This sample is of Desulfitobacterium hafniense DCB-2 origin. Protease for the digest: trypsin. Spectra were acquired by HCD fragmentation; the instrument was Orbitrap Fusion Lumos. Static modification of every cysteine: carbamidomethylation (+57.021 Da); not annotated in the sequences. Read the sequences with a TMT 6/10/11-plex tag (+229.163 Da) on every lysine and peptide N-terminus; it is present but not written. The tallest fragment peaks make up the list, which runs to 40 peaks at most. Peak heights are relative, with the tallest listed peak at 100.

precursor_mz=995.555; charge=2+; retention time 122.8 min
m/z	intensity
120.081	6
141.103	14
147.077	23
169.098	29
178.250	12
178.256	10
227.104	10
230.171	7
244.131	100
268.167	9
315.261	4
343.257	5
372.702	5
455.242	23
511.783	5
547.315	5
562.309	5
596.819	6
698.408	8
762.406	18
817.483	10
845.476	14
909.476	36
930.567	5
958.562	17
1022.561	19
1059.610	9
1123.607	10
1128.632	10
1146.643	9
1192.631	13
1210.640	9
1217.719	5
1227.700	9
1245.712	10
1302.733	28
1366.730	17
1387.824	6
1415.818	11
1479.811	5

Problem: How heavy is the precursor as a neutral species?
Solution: 1989.095 Da, obtained as 2 × (m/z − 1.00728).

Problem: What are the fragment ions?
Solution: 120.081 Imm-F; 141.103 int. PA-CO; 147.077 y(1); 169.098 int. PA; 227.104 y(2)-NH3; 230.171 whole tag; 244.131 y(2); 268.167 int. GLP; 315.261 a(1); 343.257 b(1); 547.315 b(3); 698.408 b(5)-CH4SO; 762.406 b(5); 845.476 b(6)-CH4SO; 909.476 b(6); 958.562 b(7)-CH4SO; 1022.561 b(7); 1059.610 b(8)-CH4SO; 1123.607 b(8); 1146.643 b(9)-CH4SO; 1192.631 b(9)-H2O; 1210.640 b(9); 1245.712 b(10)-CH4SO; 1302.733 b(11)-CH4SO; 1366.730 b(11); 1415.818 b(12)-CH4SO; 1479.811 b(12)

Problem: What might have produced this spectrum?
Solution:
* LGM[+15.9949]TNFLTSVGLPAVPQ (confidence 0.99)

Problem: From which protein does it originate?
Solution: Sulfite reductase, dissimilatory-type alpha subunit (Dhaf_0252, B8G0Q1), residues 361 to 377.

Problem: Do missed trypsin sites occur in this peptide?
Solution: The peptide contains none.

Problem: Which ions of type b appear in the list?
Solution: b1, b3, b5, b6, b7, b8, b9, b11 and b12.